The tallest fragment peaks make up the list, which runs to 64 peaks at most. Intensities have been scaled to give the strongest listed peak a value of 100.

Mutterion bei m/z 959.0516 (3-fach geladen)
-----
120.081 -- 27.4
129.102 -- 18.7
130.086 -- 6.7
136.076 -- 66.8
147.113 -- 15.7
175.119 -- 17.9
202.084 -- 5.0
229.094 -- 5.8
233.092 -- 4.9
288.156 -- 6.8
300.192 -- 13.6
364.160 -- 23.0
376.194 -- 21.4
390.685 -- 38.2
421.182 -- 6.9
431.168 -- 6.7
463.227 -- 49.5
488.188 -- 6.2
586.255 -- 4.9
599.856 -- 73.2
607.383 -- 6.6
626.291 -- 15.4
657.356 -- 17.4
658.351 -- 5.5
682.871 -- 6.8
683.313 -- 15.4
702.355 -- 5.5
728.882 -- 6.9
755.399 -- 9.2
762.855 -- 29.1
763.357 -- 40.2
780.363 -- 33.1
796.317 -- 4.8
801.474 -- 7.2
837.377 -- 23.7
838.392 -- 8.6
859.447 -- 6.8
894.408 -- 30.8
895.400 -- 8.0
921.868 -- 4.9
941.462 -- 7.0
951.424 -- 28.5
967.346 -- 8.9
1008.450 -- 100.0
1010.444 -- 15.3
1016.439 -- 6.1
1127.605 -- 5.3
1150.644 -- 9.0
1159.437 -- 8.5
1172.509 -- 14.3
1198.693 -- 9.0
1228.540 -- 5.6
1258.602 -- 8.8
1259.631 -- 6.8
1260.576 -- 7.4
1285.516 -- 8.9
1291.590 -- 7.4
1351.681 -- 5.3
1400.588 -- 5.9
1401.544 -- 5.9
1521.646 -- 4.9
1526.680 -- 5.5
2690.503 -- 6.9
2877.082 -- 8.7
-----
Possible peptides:
  GGGGYGGSGDGYNGFGNDGGYGGGGPGYSGGSR at M+1 [highly likely]
  GGGGYGGSGDGYN(deam)GFGNDGGYGGGGPGYSGGSR [less likely]
Calculated mass: 2873.1298 Da
Source protein: Heterogeneous nuclear ribonucleoprotein A1 (HNRNPA1, P09651)
Position in protein: 233-265
Protein's organism: Homo sapiens
Observed mass: 2874.133 Da (M+1 peak)
Identified fragments for the first candidate: 120.081 = imm F; 136.076 = imm Y; 175.119 = y1; 202.084 = int. GGS; 229.094 = b4; 376.194 = y4; 390.685 = y8^2; 431.168 = b6-H2O; 463.227 = y5; 488.188 = b7-H2O; 586.255 = y13^2; 626.291 = y6; 683.313 = y7; 780.363 = y8; 837.377 = y9; 894.408 = y10; 951.424 = y11; 967.346 = b12-H2O; 1008.450 = y12; 1228.540 = y14; 1400.588 = y16

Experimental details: The sample analysed here came from Homo sapiens. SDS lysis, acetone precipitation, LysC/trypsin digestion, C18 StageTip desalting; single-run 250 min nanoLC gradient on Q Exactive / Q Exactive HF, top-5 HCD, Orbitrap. The sample: material: cell line; strain: A2780CP70. Protein cleavage by trypsin. Fragmentation mode: HCD.